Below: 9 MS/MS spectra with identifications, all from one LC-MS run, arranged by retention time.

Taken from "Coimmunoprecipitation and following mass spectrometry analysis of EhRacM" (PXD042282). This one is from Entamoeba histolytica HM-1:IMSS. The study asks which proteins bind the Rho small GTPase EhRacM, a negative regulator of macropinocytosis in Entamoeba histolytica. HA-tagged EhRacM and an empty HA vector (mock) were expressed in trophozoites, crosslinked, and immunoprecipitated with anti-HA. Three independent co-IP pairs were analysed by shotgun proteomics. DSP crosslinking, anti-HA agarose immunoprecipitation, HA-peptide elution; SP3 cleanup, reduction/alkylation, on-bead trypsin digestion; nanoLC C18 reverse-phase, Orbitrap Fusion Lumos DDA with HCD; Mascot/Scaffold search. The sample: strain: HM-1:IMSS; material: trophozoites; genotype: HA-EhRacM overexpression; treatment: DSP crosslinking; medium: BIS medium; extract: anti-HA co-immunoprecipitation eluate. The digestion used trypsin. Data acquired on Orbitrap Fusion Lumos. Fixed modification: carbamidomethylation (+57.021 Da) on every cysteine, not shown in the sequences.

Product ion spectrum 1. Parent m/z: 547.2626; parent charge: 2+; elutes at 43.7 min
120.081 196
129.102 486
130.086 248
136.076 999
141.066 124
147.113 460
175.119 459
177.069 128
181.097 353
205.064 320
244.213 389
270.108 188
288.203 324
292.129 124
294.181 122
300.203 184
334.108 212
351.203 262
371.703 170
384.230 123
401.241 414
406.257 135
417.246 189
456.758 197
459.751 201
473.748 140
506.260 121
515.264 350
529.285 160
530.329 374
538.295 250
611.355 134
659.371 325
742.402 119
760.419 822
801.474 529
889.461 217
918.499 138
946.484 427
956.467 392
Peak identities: 175.119: y1; 288.203: y2; 417.246: y3; 530.329: y4; 659.371: y5; 760.419: y6; 889.461: y7; 946.484: y8; 473.748: y8²⁺; 205.064: b2; 334.108: b3; 141.066: b2-CH4SO; 270.108: b3-CH4SO; 177.069: a2; 515.264: precursor-CH4SO²⁺
Rank 1: M(ox)GETELELR, probability 99%
Mass error: -1.4 ppm
Intensity explained: 40%
Cleavages seen: 8 of 8
Protein: Calponin-homology (CH) domain-containing protein (EHI_011660, B1N2H9)
Order not fixed by the main ion series: none

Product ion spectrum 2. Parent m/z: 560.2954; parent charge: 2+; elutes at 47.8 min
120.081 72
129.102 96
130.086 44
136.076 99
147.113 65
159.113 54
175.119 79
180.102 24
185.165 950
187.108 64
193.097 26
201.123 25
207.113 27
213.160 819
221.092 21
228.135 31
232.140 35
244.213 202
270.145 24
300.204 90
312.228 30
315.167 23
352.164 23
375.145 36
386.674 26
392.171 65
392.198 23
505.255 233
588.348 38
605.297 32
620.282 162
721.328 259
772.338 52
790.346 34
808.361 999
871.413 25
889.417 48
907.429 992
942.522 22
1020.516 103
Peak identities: 175.119: y1; 232.140: y2; 392.171: y3; 505.255: y4; 620.282: y5; 721.328: y6; 808.361: y7; 907.429: y8; 1020.516: y9; 213.160: b2; 312.228: b3; 375.145: y3-NH3; 352.164: y6-H2O²⁺; 790.346: y7-H2O; 889.417: y8-H2O; 185.165: a2; 159.113: int(VS-CO); 187.108: int(VS)
Rank 1: VLVSTDLCGR, probability 99%
Mass error: +0.8 ppm
Intensity explained: 82%
Cleavages seen: 9 of 9
Protein: RNA helicase (EHI_151600, C4LSK1)
Order not fixed by the main ion series: none

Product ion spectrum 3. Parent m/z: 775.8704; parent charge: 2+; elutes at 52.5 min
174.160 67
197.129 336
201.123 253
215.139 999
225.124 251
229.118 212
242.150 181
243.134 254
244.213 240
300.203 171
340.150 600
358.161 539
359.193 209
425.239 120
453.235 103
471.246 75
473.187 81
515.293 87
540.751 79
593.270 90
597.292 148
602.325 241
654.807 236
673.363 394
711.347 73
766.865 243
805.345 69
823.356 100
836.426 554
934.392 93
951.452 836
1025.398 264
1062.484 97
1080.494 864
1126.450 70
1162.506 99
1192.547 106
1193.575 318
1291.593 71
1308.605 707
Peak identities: 359.193: y3; 515.293: y4; 602.325: y5; 673.363: y6; 836.426: y7; 951.452: y8; 1080.494: y9; 540.751: y9²⁺; 1193.575: y10; 597.292: y10²⁺; 1308.605: y11; 654.807: y11²⁺; 711.347: y12²⁺; 243.134: b2; 358.161: b3; 471.246: b4; 1192.547: b10; 1062.484: y9-H2O; 225.124: b2-H2O; 340.150: b3-H2O; 453.235: b4-H2O; 215.139: a2; 766.865: precursor-H2O²⁺; 201.123: int(ID-CO); 229.118: int(ID); 473.187: int(DLED)
Rank 1: EIDLEDYASRPDK, probability 99%
Mass error: +0.1 ppm
Intensity explained: 81%
Cleavages seen: 10 of 12
Protein: 26s proteasome subunit P45 family protein, putative (EHI_177320, C4LY36)
Order not fixed by the main ion series: P11-K13

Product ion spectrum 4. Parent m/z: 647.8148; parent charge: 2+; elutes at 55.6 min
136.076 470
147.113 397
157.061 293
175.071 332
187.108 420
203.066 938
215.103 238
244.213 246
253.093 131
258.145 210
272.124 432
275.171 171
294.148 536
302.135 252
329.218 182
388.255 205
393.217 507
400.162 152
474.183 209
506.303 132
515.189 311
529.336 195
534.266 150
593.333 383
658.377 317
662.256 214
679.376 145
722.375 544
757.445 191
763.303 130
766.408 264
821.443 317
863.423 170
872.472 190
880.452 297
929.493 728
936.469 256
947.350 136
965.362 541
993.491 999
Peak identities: 147.113: y1; 294.148: y2; 393.217: y3; 506.303: y4; 593.333: y5; 722.375: y6; 821.443: y7; 936.469: y8; 993.491: y9; 203.066: b2; 302.135: b3; 474.183: b5; 329.218: y3-CH4SO; 529.336: y5-CH4SO; 658.377: y6-CH4SO; 757.445: y7-CH4SO; 872.472: y8-CH4SO; 929.493: y9-CH4SO; 175.071: a2; 187.108: int(DV-CO); 215.103: int(DV); 272.124: int(DVG)
Rank 1: SDVGDVESIVM(ox)K, probability 99%
Mass error: +2.2 ppm
Intensity explained: 67%
Cleavages seen: 10 of 11
Protein: Cortexillin II, putative (EHI_103430, C4LVI7)
Order not fixed by the main ion series: S1-D2
Likely also present: FDHDFTSDVNSYQIQK/3 at m/z 648.63, with 275.171: y2; 388.255: y3; 400.162: b3; 515.189: b4; 662.256: b5; 679.376: y5; 763.303: b6; 766.408: y6; 880.452: y7; 965.362: b8

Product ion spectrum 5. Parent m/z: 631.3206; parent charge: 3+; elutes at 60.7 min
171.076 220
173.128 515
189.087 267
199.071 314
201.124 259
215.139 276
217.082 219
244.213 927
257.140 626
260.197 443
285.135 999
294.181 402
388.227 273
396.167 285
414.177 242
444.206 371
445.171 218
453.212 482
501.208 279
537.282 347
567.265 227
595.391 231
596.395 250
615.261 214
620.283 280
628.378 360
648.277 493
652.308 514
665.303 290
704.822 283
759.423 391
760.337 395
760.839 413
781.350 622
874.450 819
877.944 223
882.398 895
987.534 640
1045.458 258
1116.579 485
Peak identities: 260.197: y2; 759.423: y6; 874.450: y7; 987.534: y8; 1116.579: y9; 877.944: y14²⁺; 285.135: b2; 414.177: b3; 501.208: b4; 648.277: b5; 453.212: b7²⁺; 567.265: b9²⁺; 760.337: b12²⁺; 396.167: b3-H2O; 444.206: b7-H2O²⁺; 257.140: a2; 620.283: a5; 189.087: int(ES-CO); 199.071: int(ES-H2O); 217.082: int(ES); 760.839: b12²⁺+i
Rank 1: HFESFKELDEEQLIK, probability 99%
Mass error: +1.9 ppm
Intensity explained: 55%
Cleavages seen: 11 of 14
Protein: Proteasome alpha subunit, putative (EHI_086080, C4M363)
Order not fixed by the main ion series: E10-Q12, I14-K15

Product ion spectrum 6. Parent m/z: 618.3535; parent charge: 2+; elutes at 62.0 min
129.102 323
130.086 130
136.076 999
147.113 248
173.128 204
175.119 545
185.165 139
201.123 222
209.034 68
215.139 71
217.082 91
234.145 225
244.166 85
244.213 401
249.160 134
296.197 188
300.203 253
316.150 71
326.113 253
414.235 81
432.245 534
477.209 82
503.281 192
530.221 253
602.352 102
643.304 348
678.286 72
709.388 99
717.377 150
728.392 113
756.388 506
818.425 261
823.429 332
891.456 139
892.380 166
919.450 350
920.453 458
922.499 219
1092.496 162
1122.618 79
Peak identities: 147.113: y1; 234.145: y2; 709.388: y6; 823.429: y7; 922.499: y8; 1122.618: y10; 201.123: b2; 129.102: y1-H2O; 130.086: y1-NH3; 296.197: b3-H2O; 173.128: a2; 414.235: int(SLVN); 477.209: int(NYQA); 136.076: Imm-Y
Rank 1: LSLVNYQALSK, probability 99%
Mass error: +0.3 ppm
Intensity explained: 37%
Cleavages seen: 7 of 10
Protein: CYRIA/CYRIB Rac1 binding domain-containing protein (EHI_015300, C4M0W8)
Order not fixed by the main ion series: Y6-L9
Likely also present: EREDLIYITDVAPTSK/3 at m/z 617.32, with 432.245: y4; 503.281: y5; 530.221: b4; 602.352: y6; 643.304: b5; 717.377: y7; 756.388: b6; 818.425: y8; 919.450: b7

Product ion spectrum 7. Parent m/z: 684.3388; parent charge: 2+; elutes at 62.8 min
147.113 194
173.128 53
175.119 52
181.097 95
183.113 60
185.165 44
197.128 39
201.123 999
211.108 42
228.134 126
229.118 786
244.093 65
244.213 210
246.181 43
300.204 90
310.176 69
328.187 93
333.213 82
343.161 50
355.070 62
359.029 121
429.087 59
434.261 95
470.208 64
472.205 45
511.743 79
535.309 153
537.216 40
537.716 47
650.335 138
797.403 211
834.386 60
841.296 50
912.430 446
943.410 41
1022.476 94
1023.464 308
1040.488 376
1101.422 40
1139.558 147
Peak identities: 147.113: y1; 246.181: y2; 333.213: y3; 434.261: y4; 535.309: y5; 650.335: y6; 797.403: y7; 912.430: y8; 1040.488: y9; 1139.558: y10; 229.118: b2; 328.187: b3; 1022.476: y9-H2O; 1023.464: y9-NH3; 511.743: y9-H2O²⁺; 211.108: b2-H2O; 310.176: b3-H2O; 201.123: a2; 228.134: int(VQ); 244.093: int(QD); 343.161: int(VQD)
Rank 1: DLVQDFDTTSVK, probability 99%
Mass error: +1.0 ppm
Intensity explained: 78%
Cleavages seen: 10 of 11
Protein: Ras family GTPase (EHI_091090, C4M7P6)
Order not fixed by the main ion series: D1-L2

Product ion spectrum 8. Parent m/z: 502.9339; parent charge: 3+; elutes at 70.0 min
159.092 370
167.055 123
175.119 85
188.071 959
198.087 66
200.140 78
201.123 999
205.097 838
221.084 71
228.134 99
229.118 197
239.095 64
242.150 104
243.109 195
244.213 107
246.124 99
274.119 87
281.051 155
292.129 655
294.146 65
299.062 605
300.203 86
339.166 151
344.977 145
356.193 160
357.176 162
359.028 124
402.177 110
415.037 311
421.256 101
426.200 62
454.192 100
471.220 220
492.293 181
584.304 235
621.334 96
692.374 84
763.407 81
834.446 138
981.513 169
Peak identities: 175.119: y1; 421.256: y3; 492.293: y4; 621.334: y5; 692.374: y6; 763.407: y7; 834.446: y8; 981.513: y9
Rank 1: LGFAHFAAAEAFVR, probability 90%
Mass error: +1.3 ppm
Intensity explained: 11%
Cleavages seen: 8 of 13
Protein: Glucosamine-6-phosphate isomerase, putative (EHI_174640, C4LZK9)
Order not fixed by the main ion series: L1-H5, F12-V13

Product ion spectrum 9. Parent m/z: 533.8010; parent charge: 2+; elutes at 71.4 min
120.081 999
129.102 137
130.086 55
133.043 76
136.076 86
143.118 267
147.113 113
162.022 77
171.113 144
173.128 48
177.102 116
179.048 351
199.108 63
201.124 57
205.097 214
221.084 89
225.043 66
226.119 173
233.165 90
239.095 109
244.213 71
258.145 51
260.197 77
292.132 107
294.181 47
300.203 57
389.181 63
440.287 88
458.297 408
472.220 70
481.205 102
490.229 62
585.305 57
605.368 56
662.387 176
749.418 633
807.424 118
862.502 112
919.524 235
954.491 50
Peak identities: 147.113: y1; 260.197: y2; 458.297: y4; 605.368: y5; 662.387: y6; 749.418: y7; 862.502: y8; 919.524: y9; 205.097: b2; 129.102: y1-H2O; 130.086: y1-NH3; 440.287: y4-H2O; 294.181: y5-H2O²⁺; 177.102: a2; 143.118: int(GI-CO); 171.113: int(GI); 173.128: int(IS-CO); 199.108: int(PT); 201.124: int(IS); 258.145: int(GIS); 389.181: int(SGFP); 120.081: Imm-F
Rank 1: FGISGFPTLK, probability 99%
Mass error: +1.5 ppm
Intensity explained: 70%
Cleavages seen: 8 of 9
Protein: protein disulfide-isomerase (EHI_071590, C4MB38)
Order not fixed by the main ion series: P7-T8